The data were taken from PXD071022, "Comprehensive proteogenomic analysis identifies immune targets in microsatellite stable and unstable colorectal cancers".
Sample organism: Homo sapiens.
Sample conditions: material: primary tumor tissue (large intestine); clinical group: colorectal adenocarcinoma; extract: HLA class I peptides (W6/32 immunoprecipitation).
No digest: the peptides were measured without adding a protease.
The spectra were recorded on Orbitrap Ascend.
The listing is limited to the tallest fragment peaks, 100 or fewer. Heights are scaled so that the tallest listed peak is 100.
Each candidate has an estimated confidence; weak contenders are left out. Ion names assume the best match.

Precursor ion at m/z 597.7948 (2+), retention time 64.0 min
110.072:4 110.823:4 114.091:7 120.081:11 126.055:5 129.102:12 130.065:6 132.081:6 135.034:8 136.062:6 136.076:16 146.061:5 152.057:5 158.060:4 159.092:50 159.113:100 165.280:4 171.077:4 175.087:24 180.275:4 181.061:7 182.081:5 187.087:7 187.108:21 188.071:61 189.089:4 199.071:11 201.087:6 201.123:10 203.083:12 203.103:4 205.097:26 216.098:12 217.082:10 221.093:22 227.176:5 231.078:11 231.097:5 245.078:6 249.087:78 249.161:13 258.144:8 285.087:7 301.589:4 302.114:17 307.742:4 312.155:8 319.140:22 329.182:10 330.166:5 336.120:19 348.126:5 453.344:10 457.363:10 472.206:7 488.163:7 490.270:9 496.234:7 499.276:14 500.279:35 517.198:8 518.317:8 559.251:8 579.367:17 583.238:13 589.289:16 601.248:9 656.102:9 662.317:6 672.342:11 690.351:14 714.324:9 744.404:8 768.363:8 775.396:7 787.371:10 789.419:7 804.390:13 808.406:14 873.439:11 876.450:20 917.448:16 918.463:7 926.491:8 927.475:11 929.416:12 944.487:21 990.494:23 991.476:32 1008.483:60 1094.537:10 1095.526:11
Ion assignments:
  205.097 y(1) +W
  319.140 y(2) +N
  808.406 y(6)
  1008.483 y(8) +AE
  187.108 b(2) +SV
  258.144 b(3) +A
  662.317 b(6) +EKM[Oxidation]
  775.396 b(7) +L
  876.450 b(8) +T
  990.494 b(9) +N
  187.087 y(1)-H2O
  302.114 y(2)-NH3
  744.404 y(6)-CH4SO
  944.487 y(8)-CH4SO
  496.234 y(8)-NH3 2+
  926.491 b(9)-CH4SO
  159.113 a(2)
  329.182 int(AEK)
  490.270 int(KM[Oxidation]LT)
  159.092 imm(W)
Proposed peptide: SVAEKM[Oxidation]LTNW (confidence 0.99)
Formula: C52H83N13O17S; Calculated monoisotopic mass: 1193.5751 Da; Share of listed intensity explained: 35%; Bonds covered: 7 of 9; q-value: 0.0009; Precursor neutral mass: 1193.575 Da; Stretches of unproven order: S1-V2, K5-M6